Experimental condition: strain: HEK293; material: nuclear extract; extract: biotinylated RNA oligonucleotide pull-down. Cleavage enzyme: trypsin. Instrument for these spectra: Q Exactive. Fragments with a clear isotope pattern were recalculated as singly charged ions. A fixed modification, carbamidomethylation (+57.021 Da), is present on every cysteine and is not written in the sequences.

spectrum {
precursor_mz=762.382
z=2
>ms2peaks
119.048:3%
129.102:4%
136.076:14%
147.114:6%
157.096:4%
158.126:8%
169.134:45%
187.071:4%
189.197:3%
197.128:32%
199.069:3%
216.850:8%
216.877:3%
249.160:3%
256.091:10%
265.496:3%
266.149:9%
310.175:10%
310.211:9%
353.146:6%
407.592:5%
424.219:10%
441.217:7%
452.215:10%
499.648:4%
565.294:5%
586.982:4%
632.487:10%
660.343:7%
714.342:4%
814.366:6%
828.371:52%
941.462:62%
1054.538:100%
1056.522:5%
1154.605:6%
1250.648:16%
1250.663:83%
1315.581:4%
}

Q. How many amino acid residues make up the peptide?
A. The peptide has 13 residues.

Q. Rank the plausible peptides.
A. EGSPVLLNCLMYK (99%)

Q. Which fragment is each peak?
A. 129.102: y1-H2O, 136.076: imm Y, 147.114: y1, 169.134: PV-CO internal, 187.071: b2, 197.128: PV internal, 256.091: b3-H2O, 310.175: y2, 310.211: PVL internal, 353.146: b4-H2O, 441.217: y3, 452.215: b5-H2O, 565.294: b6-H2O, 660.343: y11-H2O(2+), 714.342: y5, 828.371: y6, 941.462: y7, 1054.538: y8, 1250.663: y10

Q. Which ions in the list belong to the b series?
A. b2.